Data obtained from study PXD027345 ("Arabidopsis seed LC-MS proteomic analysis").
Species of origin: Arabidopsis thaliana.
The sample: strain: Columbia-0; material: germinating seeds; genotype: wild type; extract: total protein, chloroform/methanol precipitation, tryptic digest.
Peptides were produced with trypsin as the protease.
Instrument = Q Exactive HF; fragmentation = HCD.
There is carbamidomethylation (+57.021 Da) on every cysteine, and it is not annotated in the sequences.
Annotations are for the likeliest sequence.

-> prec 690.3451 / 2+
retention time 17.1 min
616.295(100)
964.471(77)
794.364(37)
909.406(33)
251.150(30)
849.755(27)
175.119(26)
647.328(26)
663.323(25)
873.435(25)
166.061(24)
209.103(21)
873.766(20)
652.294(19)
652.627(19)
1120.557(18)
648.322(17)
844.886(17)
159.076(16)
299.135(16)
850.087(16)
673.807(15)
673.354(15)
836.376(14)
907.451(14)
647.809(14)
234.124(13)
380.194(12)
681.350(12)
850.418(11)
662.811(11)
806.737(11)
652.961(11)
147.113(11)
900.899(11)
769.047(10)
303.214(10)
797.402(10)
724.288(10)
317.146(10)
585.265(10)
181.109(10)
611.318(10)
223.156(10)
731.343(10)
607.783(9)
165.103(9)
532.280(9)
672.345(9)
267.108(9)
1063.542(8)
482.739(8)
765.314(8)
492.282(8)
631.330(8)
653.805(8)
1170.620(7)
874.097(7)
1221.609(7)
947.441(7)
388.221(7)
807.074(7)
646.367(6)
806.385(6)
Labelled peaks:
147.113: y1
159.076: b2
299.135: b4-H2O
303.214: y2
317.146: b4
482.739: y8 2+
532.280: y4
663.323: y5
794.364: y6
907.451: y7
947.441: y8-NH3
964.471: y8
1063.542: y9
1120.557: y10
1221.609: y11
Putative IDs: {"SATGVGIMMNDRK": "very strong, 99%"}
Modifications: none | Chemical formula: C55H98N18O19S2 | Calculated monoisotopic mass: 1378.6697 Da | Precursor mass error: +4.3 ppm | Intensity explained: 26% | Bonds covered: 10 of 12 | Neutral mass: 1378.676 Da | Order taken from the database: S1-A2, N10-D11